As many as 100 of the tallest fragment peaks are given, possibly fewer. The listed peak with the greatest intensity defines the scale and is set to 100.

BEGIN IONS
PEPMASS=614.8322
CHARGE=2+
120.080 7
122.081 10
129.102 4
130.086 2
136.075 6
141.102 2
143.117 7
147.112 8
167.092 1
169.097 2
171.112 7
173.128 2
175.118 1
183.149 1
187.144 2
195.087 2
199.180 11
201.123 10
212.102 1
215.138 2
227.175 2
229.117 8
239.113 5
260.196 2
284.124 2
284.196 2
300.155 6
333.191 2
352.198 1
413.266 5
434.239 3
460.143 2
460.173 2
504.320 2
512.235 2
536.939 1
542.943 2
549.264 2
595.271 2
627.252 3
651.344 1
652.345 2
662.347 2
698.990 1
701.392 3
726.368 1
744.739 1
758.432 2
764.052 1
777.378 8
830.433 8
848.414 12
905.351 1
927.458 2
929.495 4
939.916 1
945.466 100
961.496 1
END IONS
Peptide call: GLIPADLDTWK
Estimated confidence: 0.99
PTMs: none | Molecular formula: C57H89N13O17 | Precursor error: -0.1 ppm | Bond coverage: 9 of 10 | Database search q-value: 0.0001 | Observed mass: 1227.650 Da | Order not shown by the fragments: G1-L2
Assignments: 129.102 y1-H2O | 130.086 y1-NH3 | 141.102 int PA-CO | 143.117 a2 | 147.112 y1 | 169.097 int PA | 171.112 b2 | 199.180 int LI-CO | 201.123 int DL-CO | 227.175 int LI | 229.117 int DL | 284.124 int PAD | 284.196 b3 | 300.155 int ADL | 333.191 y2 | 434.239 y3 | 512.235 int PADLD | 549.264 y4 | 662.347 y5 | 777.378 y6 | 848.414 y7 | 927.458 y8-H2O | 945.466 y8

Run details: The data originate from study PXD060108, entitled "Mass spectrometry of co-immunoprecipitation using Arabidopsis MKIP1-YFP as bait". Sample source (organism): Arabidopsis thaliana. The sample: strain: Col-0; extract: anti-YFP co-immunoprecipitate. Digestion of the proteins employed trypsin. The peptides were measured on Q Exactive. The peak lists were processed by MaxQuant, which moves fragments of known charge to their 1+ m/z.